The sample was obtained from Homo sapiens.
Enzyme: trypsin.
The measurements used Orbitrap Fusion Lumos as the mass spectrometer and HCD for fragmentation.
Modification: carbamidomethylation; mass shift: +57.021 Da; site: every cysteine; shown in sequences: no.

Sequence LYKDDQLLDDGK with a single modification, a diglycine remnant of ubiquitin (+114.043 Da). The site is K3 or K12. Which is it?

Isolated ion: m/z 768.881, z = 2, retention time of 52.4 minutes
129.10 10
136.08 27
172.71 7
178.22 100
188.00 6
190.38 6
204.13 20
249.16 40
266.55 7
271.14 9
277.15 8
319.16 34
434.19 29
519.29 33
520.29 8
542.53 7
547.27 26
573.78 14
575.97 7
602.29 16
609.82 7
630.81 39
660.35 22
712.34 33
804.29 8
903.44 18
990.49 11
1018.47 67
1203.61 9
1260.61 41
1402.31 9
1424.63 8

K3 is the modified position, so the peptide reads LYK(gg)DDQLLDDGK. A fit to y3 at 319.16, b3 at 519.29 and y9 at 1018.47 is obtained with K3 and not with K12.

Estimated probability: 0.99
Annotation: y1-H2O 129.10, immonium Y 136.08, y2 204.13, a2 249.16, b2 277.15, y3 319.16, y4 434.19, b3 519.29, y5 547.27, y10^2+ 630.81, y6 660.35, y11^2+ 712.34, y8 903.44, b7 990.49, y9 1018.47, y10 1260.61